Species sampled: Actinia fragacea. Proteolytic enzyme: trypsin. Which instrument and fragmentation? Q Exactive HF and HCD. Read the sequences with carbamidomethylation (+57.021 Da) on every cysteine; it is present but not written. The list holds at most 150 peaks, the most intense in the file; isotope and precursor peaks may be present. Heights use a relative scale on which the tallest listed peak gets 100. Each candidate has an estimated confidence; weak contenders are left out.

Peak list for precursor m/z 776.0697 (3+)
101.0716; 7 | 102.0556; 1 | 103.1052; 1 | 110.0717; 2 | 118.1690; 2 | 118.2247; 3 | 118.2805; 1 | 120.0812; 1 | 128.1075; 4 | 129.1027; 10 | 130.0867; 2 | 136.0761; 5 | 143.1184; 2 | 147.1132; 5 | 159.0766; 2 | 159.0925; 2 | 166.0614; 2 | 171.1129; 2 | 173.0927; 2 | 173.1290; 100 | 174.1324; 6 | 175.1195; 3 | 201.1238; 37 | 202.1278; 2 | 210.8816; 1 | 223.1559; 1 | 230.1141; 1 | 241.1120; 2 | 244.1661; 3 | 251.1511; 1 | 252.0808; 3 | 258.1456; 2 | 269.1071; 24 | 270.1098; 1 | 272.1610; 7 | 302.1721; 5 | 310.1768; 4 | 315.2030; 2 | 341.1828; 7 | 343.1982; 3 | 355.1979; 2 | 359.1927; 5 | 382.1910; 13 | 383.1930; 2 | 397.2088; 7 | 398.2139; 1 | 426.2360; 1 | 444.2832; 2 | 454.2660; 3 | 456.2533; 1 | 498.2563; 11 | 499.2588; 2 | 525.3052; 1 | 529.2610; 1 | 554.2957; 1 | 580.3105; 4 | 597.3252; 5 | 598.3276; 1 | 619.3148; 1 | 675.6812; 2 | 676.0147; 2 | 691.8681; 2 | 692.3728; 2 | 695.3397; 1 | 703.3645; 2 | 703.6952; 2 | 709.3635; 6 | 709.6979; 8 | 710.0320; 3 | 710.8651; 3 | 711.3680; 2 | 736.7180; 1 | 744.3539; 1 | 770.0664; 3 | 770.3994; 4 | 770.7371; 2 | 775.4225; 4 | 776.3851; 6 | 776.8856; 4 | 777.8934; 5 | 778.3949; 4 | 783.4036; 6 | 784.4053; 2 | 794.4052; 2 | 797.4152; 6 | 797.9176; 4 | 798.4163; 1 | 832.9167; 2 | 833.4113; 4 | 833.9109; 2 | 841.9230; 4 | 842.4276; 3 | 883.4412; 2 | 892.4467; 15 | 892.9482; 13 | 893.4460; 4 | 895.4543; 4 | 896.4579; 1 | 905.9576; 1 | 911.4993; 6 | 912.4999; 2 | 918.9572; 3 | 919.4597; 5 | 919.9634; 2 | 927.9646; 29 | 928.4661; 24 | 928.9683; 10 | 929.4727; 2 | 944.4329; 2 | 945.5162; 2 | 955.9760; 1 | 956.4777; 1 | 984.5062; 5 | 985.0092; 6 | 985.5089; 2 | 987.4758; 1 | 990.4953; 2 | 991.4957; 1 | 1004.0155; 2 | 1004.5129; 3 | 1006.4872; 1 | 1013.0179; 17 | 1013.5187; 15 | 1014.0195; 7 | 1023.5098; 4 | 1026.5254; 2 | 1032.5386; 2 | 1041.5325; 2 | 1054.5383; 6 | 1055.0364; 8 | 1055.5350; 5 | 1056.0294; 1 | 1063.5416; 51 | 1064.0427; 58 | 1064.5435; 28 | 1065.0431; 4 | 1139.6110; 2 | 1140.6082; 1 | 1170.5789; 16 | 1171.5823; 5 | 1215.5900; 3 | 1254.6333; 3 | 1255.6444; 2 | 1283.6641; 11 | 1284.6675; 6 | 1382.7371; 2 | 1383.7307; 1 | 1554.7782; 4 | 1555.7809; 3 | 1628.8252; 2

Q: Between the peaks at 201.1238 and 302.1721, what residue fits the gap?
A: Observed difference: 101.0483. Matching residue: threonine (T). Residue mass: 101.0477.

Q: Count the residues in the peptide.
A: 21 residues.

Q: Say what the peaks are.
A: 147.1132 = y1 | 310.1768 = y2 | 397.2088 = y3 | 498.2563 = y4 | 597.3252 = y5 | 783.4036 = y6 | 911.4993 = y7 | 456.2533 = y7^2 | 1026.5254 = y8 | 1139.6110 = y9 | 1254.6333 = y10 | 1382.7371 = y11 | 691.8681 = y11^2 | 1554.7782 = y13 | 777.8934 = y13^2 | 841.9230 = y14^2 | 892.4467 = y15^2 | 927.9646 = y16^2 | 984.5062 = y17^2 | 1013.0179 = y18^2 | 675.6812 = y18^3 | 1063.5416 = y19^2 | 709.3635 = y19^3 | 201.1238 = b2 | 302.1721 = b3 | 359.1927 = b4 | 129.1027 = y1-H2O | 130.0867 = y1-NH3 | 619.3148 = y10-NH3^2 | 832.9167 = y14-H2O^2 | 833.4113 = y14-NH3^2 | 883.4412 = y15-H2O^2 | 918.9572 = y16-H2O^2 | 919.4597 = y16-NH3^2 | 1004.0155 = y18-H2O^2 | 1004.5129 = y18-NH3^2 | 1055.0364 = y19-NH3^2 | 341.1828 = b4-H2O | 454.2660 = b5-H2O | 525.3052 = b6-H2O | 173.1290 = a2 | 770.0664 = precursor-H2O^3 | 143.1184 = int GI-CO | 159.0766 = int TG | 171.1129 = int GI | 173.0927 = int AT | 230.1141 = int TQ | 258.1456 = int VTG | 272.1610 = int TGI | 343.1982 = int TGIA | 101.0716 = Q immonium | 136.0761 = Y immonium | 159.0925 = W immonium | 174.1324 = a2+i | 202.1278 = b2+i | 398.2139 = y3+i | 499.2588 = y4+i | 598.3276 = y5+i | 676.0147 = y18^3+i | 692.3728 = y11^2+i | 709.6979 = y19^3+i | 710.0320 = y19^3+2i | 770.3994 = precursor-H2O^3+i | 770.7371 = precursor-H2O^3+2i | 778.3949 = y13^2+i | 784.4053 = y6+i | 833.9109 = y14-NH3^2+i | 842.4276 = y14^2+i | 892.9482 = y15^2+i | 893.4460 = y15^2+2i | 912.4999 = y7+i | 919.9634 = y16-NH3^2+i | 928.4661 = y16^2+i | 928.9683 = y16^2+2i | 929.4727 = y16^2+3i | 985.0092 = y17^2+i | 985.5089 = y17^2+2i | 1013.5187 = y18^2+i | 1014.0195 = y18^2+2i | 1055.5350 = y19-NH3^2+i | 1056.0294 = y19-NH3^2+2i | 1064.0427 = y19^2+i | 1064.5435 = y19^2+2i | 1065.0431 = y19^2+3i | 1140.6082 = y9+i | 1255.6444 = y10+i | 1383.7307 = y11+i | 1555.7809 = y13+i

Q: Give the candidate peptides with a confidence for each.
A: TVTGIATQGDKDLDKWVTSYK
Probability: 0.99
Next best: none in contention